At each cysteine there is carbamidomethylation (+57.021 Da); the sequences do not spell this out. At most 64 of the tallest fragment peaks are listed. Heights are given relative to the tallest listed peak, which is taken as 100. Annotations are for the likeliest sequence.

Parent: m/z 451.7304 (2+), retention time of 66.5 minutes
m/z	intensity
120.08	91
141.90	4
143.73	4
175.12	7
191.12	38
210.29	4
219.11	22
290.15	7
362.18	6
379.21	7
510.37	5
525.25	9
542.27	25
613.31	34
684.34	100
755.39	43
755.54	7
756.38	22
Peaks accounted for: y1 175.12, y3 379.21, y4 542.27, y5 613.31, y6 684.34, b2 219.11, b3 290.15, y3-NH3 362.18, y4-NH3 525.25, a2 191.12, immonium F 120.08
Likeliest peptide: FAAAYGFR (99%)
Elemental formula: C44H59N11O10
Calculated monoisotopic mass: 901.4446 Da
Matched intensity: 79%
Taxon: Homo sapiens
Precursor neutral mass: 901.446 Da

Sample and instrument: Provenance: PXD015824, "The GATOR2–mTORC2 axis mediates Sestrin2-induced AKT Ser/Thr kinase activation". Origin (species): Homo sapiens. Conditions of this sample: strain: HepG2; material: cell lysate; extract: anti-Flag pull-down; time: 24 h after adenovirus. Protease: trypsin. Which instrument and fragmentation? Orbitrap Fusion and HCD.